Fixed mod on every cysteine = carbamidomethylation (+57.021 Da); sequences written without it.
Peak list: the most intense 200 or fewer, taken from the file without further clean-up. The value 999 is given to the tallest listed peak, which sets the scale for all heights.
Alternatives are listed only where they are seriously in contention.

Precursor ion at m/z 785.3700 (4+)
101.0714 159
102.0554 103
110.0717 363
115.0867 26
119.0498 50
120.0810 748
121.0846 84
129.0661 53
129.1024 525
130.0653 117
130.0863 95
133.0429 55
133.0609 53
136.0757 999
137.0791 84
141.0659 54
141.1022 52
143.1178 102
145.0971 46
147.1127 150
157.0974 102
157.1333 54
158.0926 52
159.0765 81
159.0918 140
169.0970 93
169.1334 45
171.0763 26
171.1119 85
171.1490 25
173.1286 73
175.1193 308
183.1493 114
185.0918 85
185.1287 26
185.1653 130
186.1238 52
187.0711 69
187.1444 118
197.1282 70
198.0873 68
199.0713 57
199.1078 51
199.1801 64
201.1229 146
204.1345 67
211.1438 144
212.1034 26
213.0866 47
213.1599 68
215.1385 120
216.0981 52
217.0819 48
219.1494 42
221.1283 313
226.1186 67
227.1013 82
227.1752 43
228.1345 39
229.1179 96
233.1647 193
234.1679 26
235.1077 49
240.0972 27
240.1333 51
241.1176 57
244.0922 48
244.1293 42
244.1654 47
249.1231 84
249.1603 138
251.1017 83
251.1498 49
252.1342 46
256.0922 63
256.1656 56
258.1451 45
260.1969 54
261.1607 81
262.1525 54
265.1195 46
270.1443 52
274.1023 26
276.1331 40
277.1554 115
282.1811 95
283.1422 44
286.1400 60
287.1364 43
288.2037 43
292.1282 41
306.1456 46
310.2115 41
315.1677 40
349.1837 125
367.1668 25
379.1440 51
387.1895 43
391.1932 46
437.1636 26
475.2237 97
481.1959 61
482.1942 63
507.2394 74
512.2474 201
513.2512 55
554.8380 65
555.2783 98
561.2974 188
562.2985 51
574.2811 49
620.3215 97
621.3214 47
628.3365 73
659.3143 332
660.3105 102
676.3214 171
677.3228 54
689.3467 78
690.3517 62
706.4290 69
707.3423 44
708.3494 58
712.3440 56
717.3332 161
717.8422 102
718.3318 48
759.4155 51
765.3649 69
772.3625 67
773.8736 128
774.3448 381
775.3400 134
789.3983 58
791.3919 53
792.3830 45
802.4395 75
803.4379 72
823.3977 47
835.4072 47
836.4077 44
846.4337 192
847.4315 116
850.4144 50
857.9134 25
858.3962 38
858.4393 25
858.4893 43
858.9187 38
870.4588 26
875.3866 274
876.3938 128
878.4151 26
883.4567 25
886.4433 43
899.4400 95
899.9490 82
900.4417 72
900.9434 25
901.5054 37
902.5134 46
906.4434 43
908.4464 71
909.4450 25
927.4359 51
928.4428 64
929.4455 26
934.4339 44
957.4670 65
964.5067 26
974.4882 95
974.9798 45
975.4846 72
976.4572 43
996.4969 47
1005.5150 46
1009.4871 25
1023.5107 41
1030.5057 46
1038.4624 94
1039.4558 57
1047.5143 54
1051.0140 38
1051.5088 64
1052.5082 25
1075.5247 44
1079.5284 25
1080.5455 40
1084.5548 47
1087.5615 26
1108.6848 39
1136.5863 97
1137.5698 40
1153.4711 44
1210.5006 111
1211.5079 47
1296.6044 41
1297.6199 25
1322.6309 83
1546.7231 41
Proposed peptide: KCAFISQASATMHLPATIGDYTDFYSSR (prob. 99%)
Mass error: -2.5 ppm; Explained intensity: 39%; Backbone bonds with an ion: 19 of 27; Organism: Homo sapiens; Precursor neutral mass: 3137.451 Da
Peak identities: 101.0714 = imm Q, 110.0717 = imm H, 120.0810 = imm F, 121.0846 = imm F iso1, 133.0429 = imm C(cam), 136.0757 = imm Y, 137.0791 = imm Y iso1, 158.0926 = y1-NH3, 175.1193 = y1, 252.1342 = internal PAT-H2O, 262.1525 = y2, 270.1443 = internal PAT, 282.1811 = internal LPA, 286.1400 = internal IGD, 287.1364 = internal SQA, 349.1837 = y3, 379.1440 = internal CAF, 387.1895 = internal TIGD, 437.1636 = internal GDYT, 507.2394 = b4, 512.2474 = y4, 513.2512 = y4 iso1, 555.2783 = internal PATIGD, 574.2811 = b11-H2O²⁺, 620.3215 = b5, 621.3214 = b5 iso1, 659.3143 = y5, 689.3467 = b6-H2O, 690.3517 = b6-H2O iso1, 717.3332 = b13²⁺, 765.3649 = b14-NH3²⁺, 773.8736 = b14²⁺, 774.3448 = y6, 835.4072 = b7, 836.4077 = b7 iso1, 857.9134 = b16²⁺, 875.3866 = y7, 876.3938 = y7 iso1, 899.4400 = b17-H2O²⁺, 899.9490 = b17-H2O²⁺ iso1, 906.4434 = b8, 908.4464 = b17²⁺, 976.4572 = b9-NH3, 1038.4624 = y8, 1051.0140 = b20²⁺, 1051.5088 = b20²⁺ iso1, 1153.4711 = y9, 1210.5006 = y10, 1211.5079 = y10 iso1, 1296.6044 = b12

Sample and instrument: Species of origin: Homo sapiens. Sample conditions: material: peripheral blood mononuclear cells; treatment: inflammatory stimulation; extract: cytoplasmic protein fraction; method: Q Exactive, shotgun LC-MS/MS. Digestion of the proteins employed trypsin. The fragmentation method was HCD.